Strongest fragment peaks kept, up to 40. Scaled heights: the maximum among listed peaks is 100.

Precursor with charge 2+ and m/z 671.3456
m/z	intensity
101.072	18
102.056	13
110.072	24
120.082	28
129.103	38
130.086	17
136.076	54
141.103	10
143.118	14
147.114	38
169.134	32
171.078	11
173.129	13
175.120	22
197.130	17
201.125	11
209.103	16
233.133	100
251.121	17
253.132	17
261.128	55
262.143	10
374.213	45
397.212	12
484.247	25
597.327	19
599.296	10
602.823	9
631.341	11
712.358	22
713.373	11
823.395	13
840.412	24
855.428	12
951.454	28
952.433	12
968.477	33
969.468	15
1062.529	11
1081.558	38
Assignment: M(+15.99)LLQQDLSSYK
Conf.: 99%
Modified residues: oxidation on M1; Intensity explained: 67%; Bonds covered: 8 of 10; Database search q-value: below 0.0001; Precursor neutral mass: 1340.677 Da; Order not fixed by the main ion series: M1-L2, S9-Y10
Interpreted peaks:
101.072	18	immonium Q
102.056	13	unknown
110.072	24	unknown
120.082	28	unknown
129.103	38	y1-H2O
130.086	17	y1-NH3
136.076	54	immonium Y
141.103	10	unknown
143.118	14	unknown
147.114	38	y1
169.134	32	unknown
171.078	11	unknown
173.129	13	internal LS-CO
175.120	22	unknown
197.130	17	b2-CH4SO
201.125	11	internal LS
209.103	16	unknown
233.133	100	a2
251.121	17	unknown
253.132	17	unknown
261.128	55	b2
262.143	10	unknown
374.213	45	b3
397.212	12	y3
484.247	25	y4
597.327	19	y5
599.296	10	unknown
602.823	9	unknown
631.341	11	unknown
712.358	22	y6
713.373	11	unknown
823.395	13	y7-NH3
840.412	24	y7
855.428	12	unknown
951.454	28	y8-NH3
952.433	12	unknown
968.477	33	y8
969.468	15	unknown
1062.529	11	unknown
1081.558	38	y9

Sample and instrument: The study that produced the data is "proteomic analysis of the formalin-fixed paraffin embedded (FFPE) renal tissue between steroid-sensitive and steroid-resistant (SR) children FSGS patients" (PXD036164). organism=Homo sapiens. Sample conditions: material: kidney biopsy, formalin-fixed paraffin-embedded; clinical group: focal segmental glomerulosclerosis (children). The protease used was trypsin. Precursors were fragmented using HCD; instrument: Q Exactive HF.